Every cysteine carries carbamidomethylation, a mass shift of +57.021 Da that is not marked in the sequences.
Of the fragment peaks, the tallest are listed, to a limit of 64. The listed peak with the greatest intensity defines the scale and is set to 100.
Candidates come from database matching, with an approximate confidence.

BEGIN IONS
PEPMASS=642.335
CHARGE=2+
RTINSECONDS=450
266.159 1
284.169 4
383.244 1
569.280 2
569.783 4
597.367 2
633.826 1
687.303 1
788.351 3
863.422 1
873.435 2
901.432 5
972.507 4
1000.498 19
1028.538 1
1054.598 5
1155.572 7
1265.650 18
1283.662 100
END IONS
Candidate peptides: {"NDRDSVTLVHK": "99%"}
Modifications: none | Chemical formula: C53H90N18O19 | Share of listed intensity explained: 83% | Cleavages seen: 6 of 10 | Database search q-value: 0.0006 | Neutral mass: 1282.655 Da | Peptide ends: one end was not made by the enzyme
Peak annotations: y2 = 284.169; y3 = 383.244; y5 = 597.367; y9 = 1054.598; b6 = 687.303; b7 = 788.351; b8 = 901.432; b9 = 1000.498; b10(2+) = 569.280; y2-H2O = 266.159; a8 = 873.435; a9 = 972.507; prec-NH3(2+) = 633.826; prec = 1283.662

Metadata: Protein digestion was performed with trypsin. Data were collected on timsTOF Pro.